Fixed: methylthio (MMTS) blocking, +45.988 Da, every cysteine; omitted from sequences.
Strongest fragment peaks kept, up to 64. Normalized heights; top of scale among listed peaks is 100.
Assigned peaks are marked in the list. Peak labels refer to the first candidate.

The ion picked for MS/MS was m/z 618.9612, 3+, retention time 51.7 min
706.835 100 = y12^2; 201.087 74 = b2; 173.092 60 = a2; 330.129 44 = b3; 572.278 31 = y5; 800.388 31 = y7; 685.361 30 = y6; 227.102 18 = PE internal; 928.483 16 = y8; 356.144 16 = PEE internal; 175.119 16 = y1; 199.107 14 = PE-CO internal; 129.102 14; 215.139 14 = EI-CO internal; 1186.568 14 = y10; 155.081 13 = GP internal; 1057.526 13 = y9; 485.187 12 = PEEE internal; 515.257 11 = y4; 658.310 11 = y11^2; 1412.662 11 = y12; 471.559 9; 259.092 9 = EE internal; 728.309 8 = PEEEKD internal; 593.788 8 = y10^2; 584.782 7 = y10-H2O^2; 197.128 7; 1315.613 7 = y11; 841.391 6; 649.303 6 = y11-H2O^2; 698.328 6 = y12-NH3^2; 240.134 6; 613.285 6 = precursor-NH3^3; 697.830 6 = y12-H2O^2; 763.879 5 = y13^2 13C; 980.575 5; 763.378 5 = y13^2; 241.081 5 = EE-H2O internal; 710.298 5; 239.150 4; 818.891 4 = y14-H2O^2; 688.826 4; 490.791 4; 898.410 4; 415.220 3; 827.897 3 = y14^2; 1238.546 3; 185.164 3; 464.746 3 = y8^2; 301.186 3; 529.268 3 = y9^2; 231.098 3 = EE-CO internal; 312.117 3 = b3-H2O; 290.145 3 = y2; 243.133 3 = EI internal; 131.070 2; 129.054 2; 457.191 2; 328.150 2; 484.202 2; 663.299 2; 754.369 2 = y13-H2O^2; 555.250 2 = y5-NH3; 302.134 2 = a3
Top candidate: AEEIPEEEKDLGPQDR
Estimated confidence: 99%
Close rivals: none found
Formula: C77H123N21O32
Calculated monoisotopic mass: 1853.8643 Da
Error: -1.4 ppm
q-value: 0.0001
Observed mass: 1853.862 Da
Stretches of unproven order: A1-E2, P13-Q14

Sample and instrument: Material from Marchantia polymorpha was analysed. The proteins were cleaved with trypsin. Data were collected with HCD fragmentation on Orbitrap Exploris 480.